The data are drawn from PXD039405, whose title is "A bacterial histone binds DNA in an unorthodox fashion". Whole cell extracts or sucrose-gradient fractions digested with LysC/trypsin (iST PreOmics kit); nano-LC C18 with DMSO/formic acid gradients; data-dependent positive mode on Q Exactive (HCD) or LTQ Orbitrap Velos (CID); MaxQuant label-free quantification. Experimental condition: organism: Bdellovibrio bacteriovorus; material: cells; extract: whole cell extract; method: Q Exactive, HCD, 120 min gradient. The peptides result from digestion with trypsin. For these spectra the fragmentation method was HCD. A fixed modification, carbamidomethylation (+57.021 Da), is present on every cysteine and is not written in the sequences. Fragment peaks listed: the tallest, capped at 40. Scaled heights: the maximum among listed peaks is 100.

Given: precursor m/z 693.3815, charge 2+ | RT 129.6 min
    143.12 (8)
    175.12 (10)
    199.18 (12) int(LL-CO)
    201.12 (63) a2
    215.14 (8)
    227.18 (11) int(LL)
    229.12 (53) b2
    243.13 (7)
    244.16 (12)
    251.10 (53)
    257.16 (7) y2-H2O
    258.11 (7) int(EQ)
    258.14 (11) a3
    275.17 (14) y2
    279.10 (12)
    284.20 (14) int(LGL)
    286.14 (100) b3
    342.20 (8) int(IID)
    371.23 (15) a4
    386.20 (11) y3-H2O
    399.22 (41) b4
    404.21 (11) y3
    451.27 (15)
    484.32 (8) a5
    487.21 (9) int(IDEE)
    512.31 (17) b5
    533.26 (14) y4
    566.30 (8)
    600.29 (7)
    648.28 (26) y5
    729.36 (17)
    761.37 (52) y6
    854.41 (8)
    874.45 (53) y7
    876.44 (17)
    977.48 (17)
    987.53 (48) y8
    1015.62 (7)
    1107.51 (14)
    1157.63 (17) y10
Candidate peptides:
- DLGLLIIDEEQK: 99%
PTMs: none
Formula: C61H104N14O22
Calculated mass: 1384.7450 Da
Precursor error: +2.5 ppm
Matched intensity: 74%
Bond coverage: 9 of 11
Source protein: Transcription-repair-coupling factor (mfd, Q6MGN1)
Location: 756-767
Organism: Bdellovibrio bacteriovorus
Likely co-fragmented peptide: DYETFYDYLR (2+, m/z 692.81): 175.12 y1 | 279.10 b2 | 451.27 y3 | 566.30 y4 | 729.36 y5 | 977.48 y7